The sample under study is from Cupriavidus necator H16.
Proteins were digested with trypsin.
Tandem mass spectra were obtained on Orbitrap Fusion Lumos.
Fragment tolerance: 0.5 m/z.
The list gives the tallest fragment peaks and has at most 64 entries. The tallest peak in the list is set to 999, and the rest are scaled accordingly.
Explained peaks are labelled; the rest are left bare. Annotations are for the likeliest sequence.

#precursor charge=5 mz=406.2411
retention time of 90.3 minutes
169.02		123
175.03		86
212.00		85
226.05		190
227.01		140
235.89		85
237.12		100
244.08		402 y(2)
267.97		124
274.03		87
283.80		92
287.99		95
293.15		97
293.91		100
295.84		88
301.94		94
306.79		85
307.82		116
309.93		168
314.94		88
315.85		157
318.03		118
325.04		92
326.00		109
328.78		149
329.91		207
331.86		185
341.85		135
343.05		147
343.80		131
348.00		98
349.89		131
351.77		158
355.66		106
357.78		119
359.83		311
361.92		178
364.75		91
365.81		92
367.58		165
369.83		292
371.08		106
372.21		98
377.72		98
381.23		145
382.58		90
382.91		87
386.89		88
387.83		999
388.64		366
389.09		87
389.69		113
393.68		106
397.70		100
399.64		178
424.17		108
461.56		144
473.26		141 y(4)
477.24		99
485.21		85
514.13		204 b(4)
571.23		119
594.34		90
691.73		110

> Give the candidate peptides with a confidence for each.
ERLDKFGRPLLGATTKPK
How sure: secure, 99%